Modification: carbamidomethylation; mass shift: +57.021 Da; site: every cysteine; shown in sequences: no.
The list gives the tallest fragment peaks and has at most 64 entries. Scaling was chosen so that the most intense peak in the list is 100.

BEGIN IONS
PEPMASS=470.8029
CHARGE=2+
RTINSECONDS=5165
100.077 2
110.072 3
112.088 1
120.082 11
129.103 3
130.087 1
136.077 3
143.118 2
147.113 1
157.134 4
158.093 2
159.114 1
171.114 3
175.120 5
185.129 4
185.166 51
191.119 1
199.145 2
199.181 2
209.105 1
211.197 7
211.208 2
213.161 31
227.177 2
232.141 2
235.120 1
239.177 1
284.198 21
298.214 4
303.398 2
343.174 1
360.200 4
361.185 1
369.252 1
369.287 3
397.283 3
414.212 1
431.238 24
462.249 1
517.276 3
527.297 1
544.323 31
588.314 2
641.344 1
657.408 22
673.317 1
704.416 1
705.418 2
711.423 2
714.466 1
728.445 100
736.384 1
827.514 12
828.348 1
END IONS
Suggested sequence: IVALLAQGR 0.99
PTMs: none
Formula: C42H77N13O11
Calculated mass: 939.5866 Da
Precursor mass error: +5.0 ppm
Matched intensity: 85%
Bond coverage: 8 of 8
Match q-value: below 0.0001
From protein: Electron transfer flavoprotein regulatory factor 1 homolog (osi, Q9VJG4)
Species: Drosophila melanogaster
Neutral mass: 939.591 Da
Order taken from the database: none
Annotation: immonium R-NH3 = 112.088, internal VA-CO = 143.118, internal AL-CO = 157.134, y1-NH3 = 158.093, internal VA = 171.114, y1 = 175.120, internal AL = 185.129, a2 = 185.166, internal LL-CO = 199.181, b2 = 213.161, internal LL = 227.177, y2 = 232.141, b3 = 284.198, internal ALL = 298.214, y3-NH3 = 343.174, y3 = 360.200, internal ALLA = 369.252, a4 = 369.287, b4 = 397.283, y4-NH3 = 414.212, y4 = 431.238, y5-NH3 = 527.297, y5 = 544.323, y6 = 657.408, y7-NH3 = 711.423, y7 = 728.445, y8 = 827.514

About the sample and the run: The specimen is from Drosophila melanogaster. Proteolysis: trypsin. Fragmentation used: HCD.